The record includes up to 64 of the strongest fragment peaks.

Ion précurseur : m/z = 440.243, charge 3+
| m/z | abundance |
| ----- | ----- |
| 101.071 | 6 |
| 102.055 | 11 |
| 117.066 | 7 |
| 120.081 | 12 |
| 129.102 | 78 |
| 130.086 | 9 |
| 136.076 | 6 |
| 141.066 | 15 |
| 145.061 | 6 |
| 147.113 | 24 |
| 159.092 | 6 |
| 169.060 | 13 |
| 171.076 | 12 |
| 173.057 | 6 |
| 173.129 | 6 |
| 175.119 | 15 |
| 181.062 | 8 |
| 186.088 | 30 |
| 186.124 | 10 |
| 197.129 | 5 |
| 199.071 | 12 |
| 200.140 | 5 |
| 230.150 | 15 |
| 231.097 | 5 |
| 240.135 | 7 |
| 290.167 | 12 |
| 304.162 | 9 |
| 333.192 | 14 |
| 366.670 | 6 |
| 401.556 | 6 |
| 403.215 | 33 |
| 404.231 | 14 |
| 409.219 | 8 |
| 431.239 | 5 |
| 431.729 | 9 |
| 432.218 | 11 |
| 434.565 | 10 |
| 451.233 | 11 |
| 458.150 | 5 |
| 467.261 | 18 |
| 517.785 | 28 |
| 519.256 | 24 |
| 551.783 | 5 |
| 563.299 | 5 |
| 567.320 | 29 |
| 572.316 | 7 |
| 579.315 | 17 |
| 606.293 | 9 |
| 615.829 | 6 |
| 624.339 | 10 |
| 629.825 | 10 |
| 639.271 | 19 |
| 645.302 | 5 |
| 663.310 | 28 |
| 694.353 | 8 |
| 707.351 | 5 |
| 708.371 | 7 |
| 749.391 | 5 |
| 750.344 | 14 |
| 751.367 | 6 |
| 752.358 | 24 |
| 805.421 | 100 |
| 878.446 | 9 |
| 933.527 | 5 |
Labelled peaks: 175.119 y1 +R, 304.162 y2 +E, 290.167 y4²⁺ +FK, 708.371 y5 +E, 805.421 y6 +P, 403.215 y6²⁺, 467.261 y7²⁺ +K, 517.785 y8²⁺ +T, 567.320 y9²⁺ +V, 624.339 y10²⁺ +N, 186.088 b2 +AN, 615.829 y10-NH3²⁺, 169.060 b2-NH3, 434.565 precursor-NH3³⁺, 102.055 Imm-E, 120.081 Imm-F
Proposed sequence: ANVTKPEFKER [99%]
Modifications: none | Backbone bonds with an ion: 9 of 10 | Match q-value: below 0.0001 | Protein's organism: Cellulophaga lytica | Precursor neutral mass: 1317.707 Da
Probably mixed in: ESGSDAWK/2 at m/z 440.20, with 147.113 y1, 333.192 y2, 404.231 y3, 519.256 y4, 606.293 y5, 663.310 y6, 750.344 y7

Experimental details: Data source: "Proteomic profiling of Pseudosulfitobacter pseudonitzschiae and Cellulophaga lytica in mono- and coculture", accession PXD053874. Species listed for the study: Cellulophaga lytica and Pseudosulfitobacter pseudonitzschiae. Conditions of this sample: material: cells from agar colonies; medium: RMAR agar (1.2% agar). Peptides were generated by digestion with trypsin. For these measurements the instrument was Orbitrap Exploris 480 and fragmentation was done by HCD.